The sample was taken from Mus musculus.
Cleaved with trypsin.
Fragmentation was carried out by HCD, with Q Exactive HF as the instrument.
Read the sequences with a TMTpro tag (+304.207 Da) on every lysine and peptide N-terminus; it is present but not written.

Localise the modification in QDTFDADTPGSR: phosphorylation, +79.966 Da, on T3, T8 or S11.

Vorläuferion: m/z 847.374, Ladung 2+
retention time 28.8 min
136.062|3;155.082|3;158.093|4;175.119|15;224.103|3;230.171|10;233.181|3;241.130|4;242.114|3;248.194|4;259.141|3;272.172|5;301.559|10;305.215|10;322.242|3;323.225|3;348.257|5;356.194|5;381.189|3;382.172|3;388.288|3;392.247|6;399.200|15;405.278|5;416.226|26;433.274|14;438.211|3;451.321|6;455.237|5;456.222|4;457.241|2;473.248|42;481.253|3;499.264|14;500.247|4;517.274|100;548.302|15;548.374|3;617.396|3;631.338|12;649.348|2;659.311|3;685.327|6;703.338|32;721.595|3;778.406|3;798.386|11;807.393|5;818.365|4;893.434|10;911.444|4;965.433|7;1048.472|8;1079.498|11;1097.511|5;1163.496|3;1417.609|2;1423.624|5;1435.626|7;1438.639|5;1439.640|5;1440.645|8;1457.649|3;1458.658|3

Site assignment: T3 (QDT[+79.9663]FDADTPGSR). The modification must be on T3, not on T8, to fit y5 at 517.274, y7 at 703.338 and y9 at 965.433. Checked against y4 at 416.226, y5 at 517.274 and y7 at 703.338: T3 fits, no fit for S11.

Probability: 99%
Assignments: [(155.08, "internal PG"), (158.09, "y1-NH3"), (175.12, "y1"), (224.10, "internal PGS-H2O"), (242.11, "internal PGS"), (305.22, "cleaved tag"), (399.20, "y4-NH3"), (405.28, "a1"), (416.23, "y4"), (433.27, "b1"), (499.26, "y5-H2O"), (500.25, "y5-NH3"), (517.27, "y5"), (548.30, "b2"), (631.34, "b3-H3PO4"), (685.33, "y7-H2O"), (703.34, "y7"), (778.41, "b4-H3PO4"), (798.39, "precursor-H3PO4(2+)"), (818.37, "y8"), (893.43, "b5-H3PO4"), (965.43, "y9"), (1048.47, "y10-H3PO4"), (1079.50, "b7-H3PO4"), (1163.50, "y11-H3PO4")]